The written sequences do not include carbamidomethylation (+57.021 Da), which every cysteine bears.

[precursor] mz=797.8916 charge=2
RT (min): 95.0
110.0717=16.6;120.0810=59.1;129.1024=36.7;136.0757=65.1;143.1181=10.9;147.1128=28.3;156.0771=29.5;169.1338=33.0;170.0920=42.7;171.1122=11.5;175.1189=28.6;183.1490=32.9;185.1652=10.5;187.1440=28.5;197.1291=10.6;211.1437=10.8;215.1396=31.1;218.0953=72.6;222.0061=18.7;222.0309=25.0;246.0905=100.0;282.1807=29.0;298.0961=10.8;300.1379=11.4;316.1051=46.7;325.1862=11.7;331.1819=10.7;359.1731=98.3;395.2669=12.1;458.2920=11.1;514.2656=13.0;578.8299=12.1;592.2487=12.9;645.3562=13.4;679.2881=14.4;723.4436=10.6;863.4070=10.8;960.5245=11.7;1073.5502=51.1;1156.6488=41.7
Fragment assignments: imm H 110.0717, imm Y 136.0757, y1 156.0771, internal-PL-CO 183.1490, internal-PL 211.1437, a2 218.0953, b2 246.0905, internal-PLA 282.1807, y2-H2O 298.0961, y2 316.1051, a3 331.1819, b3 359.1731, internal-PLAL 395.2669, y4 592.2487, internal-PLALSY 645.3562, y5 679.2881, y7 863.4070, y9 1073.5502
Possible sequences:
- NMLYPLALSYICH (leaning, 65%)
- NMLYPLALSYLCH (doubtful, 35%)
Neutral mass: 1593.769 Da

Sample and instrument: Organism of origin: Homo sapiens. Experimental condition: material: liver tissue; method: LC-MS/MS, Q Exactive HF. Fragmented using HCD.